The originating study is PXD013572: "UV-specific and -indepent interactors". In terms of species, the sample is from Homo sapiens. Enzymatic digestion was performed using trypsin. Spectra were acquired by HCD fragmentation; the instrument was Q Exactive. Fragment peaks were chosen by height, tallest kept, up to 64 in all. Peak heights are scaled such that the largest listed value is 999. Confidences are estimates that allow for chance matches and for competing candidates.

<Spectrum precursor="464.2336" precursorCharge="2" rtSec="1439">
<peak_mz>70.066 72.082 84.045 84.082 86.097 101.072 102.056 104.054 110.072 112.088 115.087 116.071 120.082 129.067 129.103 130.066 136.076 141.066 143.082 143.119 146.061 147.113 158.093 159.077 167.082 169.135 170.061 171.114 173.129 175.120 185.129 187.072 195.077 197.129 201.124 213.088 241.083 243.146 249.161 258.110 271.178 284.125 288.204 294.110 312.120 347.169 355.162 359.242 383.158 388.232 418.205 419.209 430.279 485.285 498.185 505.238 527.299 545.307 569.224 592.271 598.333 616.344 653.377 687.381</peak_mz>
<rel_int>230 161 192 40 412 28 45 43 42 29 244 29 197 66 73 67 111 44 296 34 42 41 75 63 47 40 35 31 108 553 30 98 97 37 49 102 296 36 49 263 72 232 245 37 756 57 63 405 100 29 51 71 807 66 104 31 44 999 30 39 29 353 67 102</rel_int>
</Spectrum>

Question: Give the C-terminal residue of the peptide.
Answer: Arginine, symbol R.

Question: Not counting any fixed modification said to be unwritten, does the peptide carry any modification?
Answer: Yes. Mods: cyclisation to pyroglutamate on the N-terminus.

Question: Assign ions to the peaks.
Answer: 175.120 is y1; 288.204 is y2; 359.242 is y3; 430.279 is y4; 545.307 is y5; 616.344 is y6; 687.381 is y7; 241.083 is b2; 312.120 is b3; 383.158 is b4; 498.185 is b5; 569.224 is b6; 158.093 is y1-17; 271.178 is y2-17; 527.299 is y5-18; 598.333 is y6-18; 294.110 is b3-18; 84.045 is a1; 213.088 is a2; 284.125 is a3; 355.162 is a4; 115.087 is internal-AA-28; 143.082 is internal-AA; 159.077 is internal-AD-28; 185.129 is internal-AL; 187.072 is internal-AD; 258.110 is internal-AAD; 86.097 is imm(L/I); 101.072 is imm(Q); 102.056 is imm(E); 112.088 is imm(R-17)

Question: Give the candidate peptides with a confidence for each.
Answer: [Gln->pyro-Glu]-QEAADAALR
How sure: 99%
Could also be: none found

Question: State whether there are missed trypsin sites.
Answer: No missed cleavages.

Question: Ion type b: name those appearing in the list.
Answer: b2, b3, b4, b5 and b6.